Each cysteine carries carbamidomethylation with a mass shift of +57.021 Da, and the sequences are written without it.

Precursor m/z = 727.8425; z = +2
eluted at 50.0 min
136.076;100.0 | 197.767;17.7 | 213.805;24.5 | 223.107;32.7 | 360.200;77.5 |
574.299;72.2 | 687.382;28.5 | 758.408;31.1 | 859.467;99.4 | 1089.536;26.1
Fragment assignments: 360.20 y4, 574.30 y6, 687.38 y7, 758.41 y8, 859.47 y9, 1089.54 y11, 223.11 a2, 136.08 immonium Y
Matches:
- YSDTETAIVDGAGR, highly likely, 90%
Modified residues: none
Precursor mass error: +1.3 ppm
Cleavages seen: 6 of 13
Order not shown by the fragments: Y1-D3, T4-E5, V9-D10, G11-R14

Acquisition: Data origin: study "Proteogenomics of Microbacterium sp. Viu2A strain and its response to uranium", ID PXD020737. The origin of the sample is Microbacterium sp. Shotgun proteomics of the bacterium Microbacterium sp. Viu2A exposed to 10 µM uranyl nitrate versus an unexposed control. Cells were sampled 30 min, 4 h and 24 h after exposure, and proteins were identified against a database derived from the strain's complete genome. Cleavage enzyme: trypsin. Note that the instrument was Q Exactive HF.